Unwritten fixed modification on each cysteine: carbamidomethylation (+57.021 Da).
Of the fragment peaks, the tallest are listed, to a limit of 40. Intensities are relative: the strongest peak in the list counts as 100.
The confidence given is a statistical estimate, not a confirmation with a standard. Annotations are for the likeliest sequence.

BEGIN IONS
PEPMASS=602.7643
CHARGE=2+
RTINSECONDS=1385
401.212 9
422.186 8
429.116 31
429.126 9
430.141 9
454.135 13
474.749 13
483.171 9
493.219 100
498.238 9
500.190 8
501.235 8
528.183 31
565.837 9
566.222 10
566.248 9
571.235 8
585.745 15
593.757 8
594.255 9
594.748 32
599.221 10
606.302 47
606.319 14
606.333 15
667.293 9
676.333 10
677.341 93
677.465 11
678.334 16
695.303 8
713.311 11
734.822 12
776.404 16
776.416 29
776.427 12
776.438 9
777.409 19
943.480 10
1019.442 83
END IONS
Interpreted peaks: {"y4": 493.219, "y6": 677.341, "y8": 1019.442, "y5": 606.302, "b3": 429.116, "b4": 528.183, "y7": 776.404, "b5": 599.221, "p-17^2+": 594.255, "a4": 500.190, "y3": 422.186, "p-18^2+": 593.757}
Likeliest peptide: GQY(ph)VALACSR
How sure: high
Modifications: phosphorylation on Y3
Calculated mass: 1203.5108 Da
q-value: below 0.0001
Protein match: Nucleolar protein 9 (NOP9, Q86U38)
Observed mass: 1203.514 Da
Stretches of unproven order: G1-Q2, C8-R10

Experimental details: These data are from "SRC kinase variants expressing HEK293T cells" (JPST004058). This one is from Homo sapiens. The sample: strain: HEK293T; material: cell lysate; extract: TiO2 phosphopeptide enrichment. The enzyme used for digestion was trypsin.